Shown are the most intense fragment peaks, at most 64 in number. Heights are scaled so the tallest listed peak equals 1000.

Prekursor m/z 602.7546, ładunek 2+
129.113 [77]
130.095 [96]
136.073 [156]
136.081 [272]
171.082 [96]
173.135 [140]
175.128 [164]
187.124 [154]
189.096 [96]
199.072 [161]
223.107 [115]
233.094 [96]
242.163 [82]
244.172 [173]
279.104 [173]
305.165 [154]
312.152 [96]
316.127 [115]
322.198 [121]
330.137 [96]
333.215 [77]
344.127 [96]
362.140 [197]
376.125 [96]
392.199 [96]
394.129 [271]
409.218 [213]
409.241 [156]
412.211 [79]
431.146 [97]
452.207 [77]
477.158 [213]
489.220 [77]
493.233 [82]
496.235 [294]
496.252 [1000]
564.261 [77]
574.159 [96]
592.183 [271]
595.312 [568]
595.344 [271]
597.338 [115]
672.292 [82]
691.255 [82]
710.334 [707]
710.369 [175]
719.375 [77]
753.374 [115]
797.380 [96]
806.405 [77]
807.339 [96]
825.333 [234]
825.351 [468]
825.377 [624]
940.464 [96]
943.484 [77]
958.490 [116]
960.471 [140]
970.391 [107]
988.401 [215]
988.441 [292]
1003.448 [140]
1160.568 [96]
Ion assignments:
| m/z | ion |
|---|---|
| 129.11 | Imm-R |
| 136.07 | Imm-Y |
| 199.07 | b2-H2O |
| 305.17 | y2-NH3 |
| 362.14 | b3-H2O |
| 392.20 | y3-NH3 |
| 409.22 | y3 |
| 477.16 | b4-H2O |
| 496.25 | y4 |
| 592.18 | b5-H2O |
| 595.31 | y5 |
| 691.26 | b6-H2O |
| 710.33 | y6 |
| 825.38 | y7 |
| 988.44 | y8 |
Call: ESYDDVSSFR
Certainty: 0.99
Mods: none | Elemental formula: C51H73N13O21 | Precursor mass error: -8.1 ppm | Intensity explained: 43% | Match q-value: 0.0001 | Organism: Homo sapiens

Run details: The sample originates from Homo sapiens. The sample: strain: induced pluripotent stem cell line 606A1, passage 46; material: cell lysate. Proteolysis was carried out with trypsin. Mass spectrometer: TripleTOF 5600.